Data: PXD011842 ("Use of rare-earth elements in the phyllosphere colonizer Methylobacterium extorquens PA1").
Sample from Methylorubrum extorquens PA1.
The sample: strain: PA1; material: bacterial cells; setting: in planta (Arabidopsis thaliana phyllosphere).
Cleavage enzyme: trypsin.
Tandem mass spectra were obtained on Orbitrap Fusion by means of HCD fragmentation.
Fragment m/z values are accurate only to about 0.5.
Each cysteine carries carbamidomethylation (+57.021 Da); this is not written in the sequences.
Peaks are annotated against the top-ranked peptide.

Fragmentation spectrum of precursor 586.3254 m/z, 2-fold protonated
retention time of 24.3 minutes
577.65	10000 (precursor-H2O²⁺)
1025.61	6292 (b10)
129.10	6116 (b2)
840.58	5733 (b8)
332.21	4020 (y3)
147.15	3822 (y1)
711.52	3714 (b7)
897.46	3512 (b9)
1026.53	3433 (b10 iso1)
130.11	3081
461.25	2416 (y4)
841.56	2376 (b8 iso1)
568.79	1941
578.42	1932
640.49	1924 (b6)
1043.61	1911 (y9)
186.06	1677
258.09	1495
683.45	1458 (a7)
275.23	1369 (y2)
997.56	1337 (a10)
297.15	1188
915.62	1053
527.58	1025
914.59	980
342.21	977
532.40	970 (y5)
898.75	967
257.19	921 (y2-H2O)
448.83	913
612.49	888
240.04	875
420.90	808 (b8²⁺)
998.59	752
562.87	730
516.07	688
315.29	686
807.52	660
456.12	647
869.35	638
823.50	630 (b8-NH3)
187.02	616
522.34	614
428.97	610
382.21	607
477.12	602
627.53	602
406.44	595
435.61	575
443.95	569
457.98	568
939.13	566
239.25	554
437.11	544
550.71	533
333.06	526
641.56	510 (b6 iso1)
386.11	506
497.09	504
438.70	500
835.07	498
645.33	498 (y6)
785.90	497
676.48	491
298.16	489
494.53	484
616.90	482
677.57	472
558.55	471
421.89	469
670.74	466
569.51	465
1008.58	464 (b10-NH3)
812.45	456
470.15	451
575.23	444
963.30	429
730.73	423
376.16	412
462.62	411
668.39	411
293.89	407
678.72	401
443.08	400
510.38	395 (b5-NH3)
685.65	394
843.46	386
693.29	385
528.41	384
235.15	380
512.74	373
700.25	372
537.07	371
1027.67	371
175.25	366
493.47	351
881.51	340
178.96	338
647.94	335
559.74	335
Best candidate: AGLRELAEGQK (prob. 0.99)
PTMs: none
Chemical formula: C49H86N16O17
Calculated monoisotopic mass: 1170.6357 Da
Matched intensity: 57%
Backbone bonds with an ion: 7 of 10
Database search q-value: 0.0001
Source protein: Putative cold shock protein y4cH (TK0001_5953, A0A2N9AYW2)
Protein positions: 37-47